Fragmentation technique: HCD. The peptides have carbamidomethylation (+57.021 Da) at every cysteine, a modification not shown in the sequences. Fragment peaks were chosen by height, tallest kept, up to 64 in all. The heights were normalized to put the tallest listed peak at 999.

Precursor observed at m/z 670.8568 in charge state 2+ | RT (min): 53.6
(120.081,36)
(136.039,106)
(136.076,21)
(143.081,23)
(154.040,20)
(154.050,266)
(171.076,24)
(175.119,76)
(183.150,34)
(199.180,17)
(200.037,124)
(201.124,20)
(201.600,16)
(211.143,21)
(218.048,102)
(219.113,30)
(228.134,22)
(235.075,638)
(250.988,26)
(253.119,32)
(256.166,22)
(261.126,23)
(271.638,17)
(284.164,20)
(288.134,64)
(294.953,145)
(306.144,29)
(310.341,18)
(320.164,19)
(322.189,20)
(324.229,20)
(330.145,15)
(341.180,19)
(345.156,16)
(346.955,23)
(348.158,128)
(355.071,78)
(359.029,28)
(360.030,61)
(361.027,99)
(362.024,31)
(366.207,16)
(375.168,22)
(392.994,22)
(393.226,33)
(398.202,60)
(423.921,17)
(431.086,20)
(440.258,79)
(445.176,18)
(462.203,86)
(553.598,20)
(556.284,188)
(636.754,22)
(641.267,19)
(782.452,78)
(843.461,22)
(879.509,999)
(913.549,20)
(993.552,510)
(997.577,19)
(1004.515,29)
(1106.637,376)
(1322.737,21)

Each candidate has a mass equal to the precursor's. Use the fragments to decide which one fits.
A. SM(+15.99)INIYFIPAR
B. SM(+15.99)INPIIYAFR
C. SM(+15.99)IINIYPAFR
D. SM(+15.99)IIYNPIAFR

B
Series b and y, matched ions: 8 for A, 12 for B, 7 for C and 7 for D.

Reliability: 0.99
Identified fragments:
175.119 → y1
322.189 → y2
393.226 → y3
556.284 → y4
782.452 → y6
879.509 → y7
440.258 → y7^2
993.552 → y8
1106.637 → y9
235.075 → b2
348.158 → b3
462.203 → b4
171.076 → b2-CH4SO
330.145 → b3-H2O
398.202 → b4-CH4SO
445.176 → b4-NH3
320.164 → a3
183.150 → internal-PI-CO
211.143 → internal-PI
219.113 → internal-AF
228.134 → internal-IN
261.126 → internal-M(+15.99)I
324.229 → internal-PII
375.168 → internal-M(+15.99)IN
120.081 → immonium F
136.076 → immonium Y